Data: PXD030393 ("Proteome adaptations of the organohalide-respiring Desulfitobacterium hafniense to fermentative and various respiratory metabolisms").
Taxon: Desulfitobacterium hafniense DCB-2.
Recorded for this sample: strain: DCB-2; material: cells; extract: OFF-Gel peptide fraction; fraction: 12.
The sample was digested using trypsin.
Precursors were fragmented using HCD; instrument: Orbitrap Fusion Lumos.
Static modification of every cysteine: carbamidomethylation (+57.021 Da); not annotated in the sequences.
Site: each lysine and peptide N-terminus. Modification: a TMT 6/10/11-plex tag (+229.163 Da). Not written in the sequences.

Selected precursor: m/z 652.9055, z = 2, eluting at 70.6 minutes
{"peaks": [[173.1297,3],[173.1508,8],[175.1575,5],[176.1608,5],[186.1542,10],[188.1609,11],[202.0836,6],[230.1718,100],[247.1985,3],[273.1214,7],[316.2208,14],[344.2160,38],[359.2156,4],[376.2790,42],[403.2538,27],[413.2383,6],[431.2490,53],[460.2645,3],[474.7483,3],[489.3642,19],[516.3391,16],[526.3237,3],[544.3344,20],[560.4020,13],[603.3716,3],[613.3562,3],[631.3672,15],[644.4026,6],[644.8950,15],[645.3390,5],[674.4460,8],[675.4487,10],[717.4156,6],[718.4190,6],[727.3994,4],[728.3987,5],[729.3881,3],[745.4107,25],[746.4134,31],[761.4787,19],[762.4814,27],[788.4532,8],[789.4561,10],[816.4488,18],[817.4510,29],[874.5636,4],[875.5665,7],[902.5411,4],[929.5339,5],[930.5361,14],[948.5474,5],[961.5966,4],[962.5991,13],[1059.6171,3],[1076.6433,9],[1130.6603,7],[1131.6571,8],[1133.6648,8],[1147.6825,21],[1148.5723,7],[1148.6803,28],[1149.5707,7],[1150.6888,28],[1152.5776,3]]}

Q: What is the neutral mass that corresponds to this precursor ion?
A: Applying (m/z − 1.00728) × 2 yields 1303.796 Da.

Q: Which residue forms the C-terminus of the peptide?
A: It is lysine (K).

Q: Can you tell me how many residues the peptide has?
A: Its length is 8 residues.

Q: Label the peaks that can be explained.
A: 376.2790 y1+ +K, 489.3642 y2+ +L, 560.4020 y3+ +A, 674.4460 y4+ +N, 761.4787 y5+ +S, 874.5636 y6+ +I, 961.5966 y7+ +S, 344.2160 b1+ +N, 431.2490 b2+ +S, 544.3344 b3+ +I, 631.3672 b4+ +S, 745.4107 b5+ +N, 816.4488 b6+ +A, 929.5339 b7+ +L, 413.2383 b2-H2O+, 526.3237 b3-H2O+, 613.3562 b4-H2O+, 727.3994 b5-H2O+, 316.2208 a1+, 403.2538 a2+, 516.3391 a3+, 603.3716 a4+, 717.4156 a5+, 788.4532 a6+, 202.0836 internal-SN, 273.1214 internal-SNA, 230.1718 whole tag

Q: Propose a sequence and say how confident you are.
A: NSISNALK
Assignment confidence: firm, 99%

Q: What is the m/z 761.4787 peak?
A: Peak m/z 761.4787 -> y5+: the last 5 residues (SNALK), charge 1+.

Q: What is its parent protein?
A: Putative cell wall binding repeat 2-containing protein (Dhaf_4482, B8FWI5), residues 285 to 292.